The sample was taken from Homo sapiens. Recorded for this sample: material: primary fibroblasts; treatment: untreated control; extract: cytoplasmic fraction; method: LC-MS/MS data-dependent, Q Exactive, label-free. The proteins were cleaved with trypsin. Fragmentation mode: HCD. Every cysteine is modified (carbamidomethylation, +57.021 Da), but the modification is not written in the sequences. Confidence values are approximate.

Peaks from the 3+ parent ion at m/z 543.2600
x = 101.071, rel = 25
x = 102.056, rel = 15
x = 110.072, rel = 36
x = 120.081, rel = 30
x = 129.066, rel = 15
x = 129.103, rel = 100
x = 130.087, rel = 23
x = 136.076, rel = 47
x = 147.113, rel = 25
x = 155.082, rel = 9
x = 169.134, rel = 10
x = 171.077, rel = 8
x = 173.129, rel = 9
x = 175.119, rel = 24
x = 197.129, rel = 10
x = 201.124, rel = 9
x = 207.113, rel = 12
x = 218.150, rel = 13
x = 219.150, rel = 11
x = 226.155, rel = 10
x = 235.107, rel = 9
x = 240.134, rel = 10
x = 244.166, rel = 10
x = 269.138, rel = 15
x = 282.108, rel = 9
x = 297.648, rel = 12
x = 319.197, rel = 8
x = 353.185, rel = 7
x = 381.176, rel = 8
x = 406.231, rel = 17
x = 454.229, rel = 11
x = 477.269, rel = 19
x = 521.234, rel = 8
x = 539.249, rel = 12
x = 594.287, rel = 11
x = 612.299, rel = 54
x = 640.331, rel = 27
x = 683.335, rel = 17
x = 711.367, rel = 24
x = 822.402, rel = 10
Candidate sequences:
#1 [Acetyl]-M[Oxidation]VGDVTGAQAYASTAK | 0.90
Molecular formula: C68H110N18O26S
Calculated monoisotopic mass: 1626.7559 Da
Explained intensity: 47%
Bonds covered: 7 of 15
Precursor neutral mass: 1626.758 Da
Residues the ladder does not order: M1-Q9
Ion assignments: 101.071 -> imm(Q); 129.103 -> y_1-H2O; 130.087 -> y_1-NH3; 136.076 -> imm(Y); 147.113 -> y_1; 201.124 -> y_2-NH3; 218.150 -> y_2; 319.197 -> y_3; 406.231 -> y_4; 477.269 -> y_5; 640.331 -> y_6; 711.367 -> y_7; 822.402 -> y_8-NH3